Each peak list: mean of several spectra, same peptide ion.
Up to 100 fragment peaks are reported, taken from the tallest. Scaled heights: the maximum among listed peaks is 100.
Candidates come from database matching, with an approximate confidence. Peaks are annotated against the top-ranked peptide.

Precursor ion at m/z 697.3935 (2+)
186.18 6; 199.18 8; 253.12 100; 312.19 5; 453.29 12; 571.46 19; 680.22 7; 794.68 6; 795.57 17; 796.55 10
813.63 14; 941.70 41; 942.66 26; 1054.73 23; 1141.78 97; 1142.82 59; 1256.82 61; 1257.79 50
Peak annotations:
* 571.46 = y5
* 941.70 = y8
* 1054.73 = y9
* 1141.78 = y10
* 1256.82 = y11
* 253.12 = b2
* 453.29 = b4
* 794.68 = y7-H2O
* 795.57 = y7-NH3
* 312.19 = a3
* 796.55 = y7-NH3 isotope
* 942.66 = y8 isotope
* 1142.82 = y10 isotope
* 1257.79 = y11 isotope
Proposed peptide: HDSIEQLLLLGR
Match confidence: highly likely
Lower-ranked matches: n/a
Molecular formula: C61H104N18O19

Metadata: The sample is from Zea mays. For these spectra the fragmentation method was HCD. Fragments were measured at unit resolution, so match them within 0.5 m/z.